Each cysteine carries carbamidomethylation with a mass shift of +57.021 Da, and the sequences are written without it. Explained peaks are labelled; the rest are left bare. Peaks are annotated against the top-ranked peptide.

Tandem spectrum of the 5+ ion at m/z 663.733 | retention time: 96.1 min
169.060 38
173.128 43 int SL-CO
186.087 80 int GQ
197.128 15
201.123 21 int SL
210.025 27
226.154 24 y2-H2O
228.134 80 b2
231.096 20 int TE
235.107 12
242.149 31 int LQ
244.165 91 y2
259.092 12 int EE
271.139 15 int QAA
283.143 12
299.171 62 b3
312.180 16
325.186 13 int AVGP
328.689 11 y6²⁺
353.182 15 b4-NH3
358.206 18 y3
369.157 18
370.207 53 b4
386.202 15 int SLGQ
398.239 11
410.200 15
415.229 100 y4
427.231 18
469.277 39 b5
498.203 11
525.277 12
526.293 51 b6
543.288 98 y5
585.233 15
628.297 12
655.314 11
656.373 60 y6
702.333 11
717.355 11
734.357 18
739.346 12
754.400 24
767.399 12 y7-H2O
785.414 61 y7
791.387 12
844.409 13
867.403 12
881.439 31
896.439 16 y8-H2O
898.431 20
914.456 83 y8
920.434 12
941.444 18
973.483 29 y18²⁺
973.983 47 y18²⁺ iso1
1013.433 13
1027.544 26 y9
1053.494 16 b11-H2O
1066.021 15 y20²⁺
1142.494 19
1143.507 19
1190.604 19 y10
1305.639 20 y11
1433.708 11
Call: VQAAVGPMTESLGQGQGQAAKDYIEELQGNPK - confident, 99%
Cleavages seen: 17 of 31
Species: Salmo salar
Neutral mass: 3313.629 Da

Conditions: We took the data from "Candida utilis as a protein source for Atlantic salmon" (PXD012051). Source species: Salmo salar. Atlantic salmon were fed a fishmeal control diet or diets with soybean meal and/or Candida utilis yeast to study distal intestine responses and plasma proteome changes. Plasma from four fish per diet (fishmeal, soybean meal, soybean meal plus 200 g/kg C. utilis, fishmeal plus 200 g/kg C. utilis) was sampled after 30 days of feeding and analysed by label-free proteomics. Sample details: material: blood plasma. Peptides were produced with trypsin as the protease. Spectrometer: Q Exactive.